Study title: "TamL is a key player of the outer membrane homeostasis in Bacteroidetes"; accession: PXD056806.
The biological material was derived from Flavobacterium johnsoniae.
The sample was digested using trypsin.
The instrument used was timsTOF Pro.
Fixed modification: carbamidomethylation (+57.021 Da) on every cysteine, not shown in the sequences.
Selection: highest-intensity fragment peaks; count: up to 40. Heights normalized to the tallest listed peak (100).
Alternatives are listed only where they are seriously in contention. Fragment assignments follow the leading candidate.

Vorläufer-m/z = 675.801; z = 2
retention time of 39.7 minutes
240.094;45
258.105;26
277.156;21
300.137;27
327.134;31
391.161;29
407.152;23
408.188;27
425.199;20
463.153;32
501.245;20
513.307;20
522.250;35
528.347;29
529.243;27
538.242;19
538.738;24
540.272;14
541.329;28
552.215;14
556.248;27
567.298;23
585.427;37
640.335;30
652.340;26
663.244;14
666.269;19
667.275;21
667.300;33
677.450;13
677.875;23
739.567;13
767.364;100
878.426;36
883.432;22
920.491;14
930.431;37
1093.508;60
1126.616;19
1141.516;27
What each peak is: 240.09: b2-H2O, 258.11: b2, 408.19: y3-NH3, 538.24: y8-H2O++, 538.74: y8-NH3++, 652.34: y5, 667.30: precursor-NH3++, 767.36: y6, 930.43: y7, 1093.51: y8
Plausible peptides: {"EQYYDINSYR": 0.90}
PTMs: none; Intensity explained: 36%; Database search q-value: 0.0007; Protein's organism: Flavobacterium johnsoniae; Neutral mass: 1349.587 Da